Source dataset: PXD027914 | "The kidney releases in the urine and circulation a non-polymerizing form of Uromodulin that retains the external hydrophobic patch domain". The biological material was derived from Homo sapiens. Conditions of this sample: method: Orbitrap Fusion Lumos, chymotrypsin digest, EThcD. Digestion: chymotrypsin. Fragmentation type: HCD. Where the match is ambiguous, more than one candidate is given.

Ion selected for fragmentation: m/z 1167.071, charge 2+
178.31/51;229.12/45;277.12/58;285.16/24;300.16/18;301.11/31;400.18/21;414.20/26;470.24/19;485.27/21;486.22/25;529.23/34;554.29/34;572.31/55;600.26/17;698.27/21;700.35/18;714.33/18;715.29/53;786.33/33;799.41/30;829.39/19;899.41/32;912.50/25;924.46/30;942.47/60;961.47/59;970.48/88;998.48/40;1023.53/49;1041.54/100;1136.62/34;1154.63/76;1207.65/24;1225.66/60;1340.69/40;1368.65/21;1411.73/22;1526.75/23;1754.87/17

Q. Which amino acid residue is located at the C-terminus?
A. Phenylalanine, i.e. F.

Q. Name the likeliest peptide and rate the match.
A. ELGGKSPC[+57.0215]IVLADADLDNAVEF
Certainty: 99%

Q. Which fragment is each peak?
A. b3 at 300.16, b5 at 485.27, b6 at 572.31, b8 at 829.39, b9 at 942.47, b10 at 1041.54, b11 at 1154.63, b12 at 1225.66, b13 at 1340.69, b14 at 1411.73, b15 at 1526.75, b17 at 1754.87, b19^2+ at 970.48, y2-18 at 277.12, b6-18 at 554.29, b9-18 at 924.46, b10-18 at 1023.53, b11-18 at 1136.62, b12-18 at 1207.65, b19-18^2+ at 961.47, int(DL) at 229.12, int(NAV) at 285.16, int(DNA) at 301.11, int(DNAV) at 400.18, int(LDNA) at 414.20, int(PC[+57.0215]IV) at 470.24

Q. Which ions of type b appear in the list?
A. b3, b5, b6, b8, b9, b10, b11, b12, b13, b14, b15, b17 and b19.

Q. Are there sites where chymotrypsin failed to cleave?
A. 3 altogether: after L2, L11 and L16.

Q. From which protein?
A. Aldehyde dehydrogenase 1A1 (ALDH1A1, P00352), residues 269 to 290.

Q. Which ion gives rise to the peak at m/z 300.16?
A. You are looking at b3 at m/z 300.16, which corresponds to the first 3 residues (ELG), charge 1+.